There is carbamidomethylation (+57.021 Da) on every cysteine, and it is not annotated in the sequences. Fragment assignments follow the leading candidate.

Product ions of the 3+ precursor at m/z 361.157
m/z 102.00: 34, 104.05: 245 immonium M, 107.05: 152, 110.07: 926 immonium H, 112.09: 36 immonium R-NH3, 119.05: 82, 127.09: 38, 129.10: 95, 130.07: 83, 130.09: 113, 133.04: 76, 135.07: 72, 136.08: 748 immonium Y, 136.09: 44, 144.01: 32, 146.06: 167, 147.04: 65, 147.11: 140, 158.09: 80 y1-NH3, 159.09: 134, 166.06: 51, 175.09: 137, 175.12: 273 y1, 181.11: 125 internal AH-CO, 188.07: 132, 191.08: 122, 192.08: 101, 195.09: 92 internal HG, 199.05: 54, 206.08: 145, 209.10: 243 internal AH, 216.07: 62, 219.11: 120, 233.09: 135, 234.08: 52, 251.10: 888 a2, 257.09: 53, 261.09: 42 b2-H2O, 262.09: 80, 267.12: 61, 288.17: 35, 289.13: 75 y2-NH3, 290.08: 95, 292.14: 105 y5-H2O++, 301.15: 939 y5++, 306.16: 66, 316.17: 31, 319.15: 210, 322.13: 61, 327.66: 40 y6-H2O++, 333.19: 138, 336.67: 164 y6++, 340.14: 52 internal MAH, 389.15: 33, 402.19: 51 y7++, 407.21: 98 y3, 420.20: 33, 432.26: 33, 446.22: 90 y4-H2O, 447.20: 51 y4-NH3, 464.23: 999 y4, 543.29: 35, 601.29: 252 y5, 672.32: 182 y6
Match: DYMAHGTMR
Match confidence: 0.99
Modified residues: none
Formula: C44H68N14O14S2
Calculated monoisotopic mass: 1080.4481 Da
Explained intensity: 67%
Cleavages seen: 6 of 8
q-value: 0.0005
Measured neutral mass: 1080.449 Da
Termini: one end was not made by the enzyme
Order taken from the database: D1-Y2, T7-M8

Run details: This one is from Arabidopsis thaliana. Sample conditions: genotype: FER-GFP transgenic; treatment: FER-GFP pull-down. The protease here was trypsin. Fragment spectra were generated by HCD and measured on Q Exactive Plus.